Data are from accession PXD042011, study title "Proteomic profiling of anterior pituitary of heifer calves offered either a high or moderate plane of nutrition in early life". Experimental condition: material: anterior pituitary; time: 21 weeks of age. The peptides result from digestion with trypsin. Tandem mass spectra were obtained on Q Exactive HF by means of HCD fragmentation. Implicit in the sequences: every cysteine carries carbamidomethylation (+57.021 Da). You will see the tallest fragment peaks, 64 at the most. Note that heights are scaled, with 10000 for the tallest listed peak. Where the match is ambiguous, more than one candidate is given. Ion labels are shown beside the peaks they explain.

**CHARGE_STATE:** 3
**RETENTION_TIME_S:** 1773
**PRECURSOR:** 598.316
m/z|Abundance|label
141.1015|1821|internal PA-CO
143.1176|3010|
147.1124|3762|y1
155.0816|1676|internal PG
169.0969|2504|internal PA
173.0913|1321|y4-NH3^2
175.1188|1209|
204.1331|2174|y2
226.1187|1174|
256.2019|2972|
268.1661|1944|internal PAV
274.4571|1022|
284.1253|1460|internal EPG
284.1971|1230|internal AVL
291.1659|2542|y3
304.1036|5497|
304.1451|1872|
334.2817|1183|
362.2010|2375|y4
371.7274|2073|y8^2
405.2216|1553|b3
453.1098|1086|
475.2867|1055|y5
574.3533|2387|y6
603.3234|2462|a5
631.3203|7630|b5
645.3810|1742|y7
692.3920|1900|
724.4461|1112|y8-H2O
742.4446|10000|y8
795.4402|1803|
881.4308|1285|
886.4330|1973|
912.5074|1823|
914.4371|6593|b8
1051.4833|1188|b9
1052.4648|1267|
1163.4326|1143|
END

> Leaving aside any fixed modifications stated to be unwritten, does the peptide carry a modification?
Modifications to report: none.

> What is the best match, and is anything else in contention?
RTFPEPGEHPAVLASGK
Reliability: 0.99

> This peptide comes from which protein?
Uridine-cytidine kinase 1 (UCK1, Q0P5A4), residues 250 to 266.

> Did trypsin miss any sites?
Number missed: 1, directly after R1.

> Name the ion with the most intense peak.
m/z 742.4446 is y8: the last 8 residues (PAVLASGK), charge 1+.